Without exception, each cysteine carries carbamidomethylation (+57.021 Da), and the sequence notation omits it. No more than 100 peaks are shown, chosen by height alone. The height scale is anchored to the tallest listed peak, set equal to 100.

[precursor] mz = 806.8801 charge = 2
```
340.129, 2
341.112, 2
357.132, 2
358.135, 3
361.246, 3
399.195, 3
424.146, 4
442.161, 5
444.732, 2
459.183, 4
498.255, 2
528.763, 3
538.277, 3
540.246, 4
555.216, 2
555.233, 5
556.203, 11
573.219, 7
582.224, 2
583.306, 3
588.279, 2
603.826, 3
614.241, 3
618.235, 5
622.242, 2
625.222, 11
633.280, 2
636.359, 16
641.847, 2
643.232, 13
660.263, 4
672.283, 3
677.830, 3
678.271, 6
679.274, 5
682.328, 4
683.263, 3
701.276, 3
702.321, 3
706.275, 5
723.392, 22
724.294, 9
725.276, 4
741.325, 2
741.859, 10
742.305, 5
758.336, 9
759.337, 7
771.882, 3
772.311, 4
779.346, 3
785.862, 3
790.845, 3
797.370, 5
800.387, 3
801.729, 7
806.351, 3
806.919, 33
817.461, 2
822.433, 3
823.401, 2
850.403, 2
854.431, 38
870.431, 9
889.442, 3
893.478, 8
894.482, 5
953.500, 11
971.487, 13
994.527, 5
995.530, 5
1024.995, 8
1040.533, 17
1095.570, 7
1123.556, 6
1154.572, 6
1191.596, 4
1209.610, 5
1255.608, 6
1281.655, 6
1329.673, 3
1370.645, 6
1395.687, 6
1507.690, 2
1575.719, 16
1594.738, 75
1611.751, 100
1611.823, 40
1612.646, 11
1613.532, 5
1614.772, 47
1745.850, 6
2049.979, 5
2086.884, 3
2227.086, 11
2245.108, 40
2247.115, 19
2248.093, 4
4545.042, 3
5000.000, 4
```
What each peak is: y3+ +LTK at 361.25, y6+ +STS at 636.36, y7+ +S at 723.39, y8+ +M at 854.43, y9+ +V at 953.50, y10+ +S at 1040.53, y11+ +N at 1154.57, y12+ +T at 1255.61, y13+ +D at 1370.65, b3+ +QND at 358.14, b4+ +T at 459.18, b5+ +N at 573.22, b6+ +S at 660.26, b3-H2O+ at 340.13, b3-NH3+ at 341.11, b4-NH3+ at 442.16, b5-H2O+ at 555.22, b5-NH3+ at 556.20, b6-NH3+ at 643.23, b7-H2O+ at 741.33, b7-NH3+ at 742.31
Best match: QNDTNSVMSSTSLTK
Probability: 99%
Formula: C63H109N19O28S; Calculated monoisotopic mass: 1611.7410 Da; Precursor mass error: +2.9 ppm; Explained intensity: 21%; Backbone bonds with an ion: 9 of 14; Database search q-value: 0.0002; Residues the ladder does not order: Q1-N2, S10-S12, L13-K15

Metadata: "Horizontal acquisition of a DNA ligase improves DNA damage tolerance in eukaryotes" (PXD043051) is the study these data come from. The sample material stems from Adineta vaga. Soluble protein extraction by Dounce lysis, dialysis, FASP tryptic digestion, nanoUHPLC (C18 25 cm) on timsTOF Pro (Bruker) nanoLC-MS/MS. The enzyme used for digestion was trypsin. Instrument for these spectra: timsTOF Pro.